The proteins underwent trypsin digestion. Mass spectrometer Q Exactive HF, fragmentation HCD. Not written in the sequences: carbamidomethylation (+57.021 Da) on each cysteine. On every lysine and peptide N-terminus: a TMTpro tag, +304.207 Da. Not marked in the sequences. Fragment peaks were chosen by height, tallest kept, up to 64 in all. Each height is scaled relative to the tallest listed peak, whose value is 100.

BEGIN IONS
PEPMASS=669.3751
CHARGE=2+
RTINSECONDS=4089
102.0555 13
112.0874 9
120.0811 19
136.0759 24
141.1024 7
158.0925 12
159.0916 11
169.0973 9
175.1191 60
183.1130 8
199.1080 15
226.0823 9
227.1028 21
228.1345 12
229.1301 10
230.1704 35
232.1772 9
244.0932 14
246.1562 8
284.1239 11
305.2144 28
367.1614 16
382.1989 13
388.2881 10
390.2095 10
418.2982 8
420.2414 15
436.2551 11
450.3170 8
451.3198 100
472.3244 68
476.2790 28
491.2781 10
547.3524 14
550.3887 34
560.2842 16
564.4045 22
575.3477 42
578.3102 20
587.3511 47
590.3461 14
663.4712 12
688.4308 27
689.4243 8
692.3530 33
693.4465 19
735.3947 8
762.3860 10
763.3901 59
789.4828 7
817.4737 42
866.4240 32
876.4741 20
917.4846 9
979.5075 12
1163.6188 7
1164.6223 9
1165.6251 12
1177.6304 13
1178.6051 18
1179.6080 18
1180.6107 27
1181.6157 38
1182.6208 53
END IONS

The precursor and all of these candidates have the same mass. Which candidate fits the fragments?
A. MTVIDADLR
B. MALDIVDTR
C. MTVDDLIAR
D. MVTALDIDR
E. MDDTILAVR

Selected: C, MTVDDLIAR.

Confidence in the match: firm
Peak labels: y4 at 472.3244; y1 at 175.1191; y5 at 587.3511; b5 at 866.4240; tag ion at 305.2144; y1-NH3 at 158.0925; b6 at 979.5075; b1 at 436.2551; y2-NH3 at 229.1301; imm(R-NH3) at 112.0874; y2 at 246.1562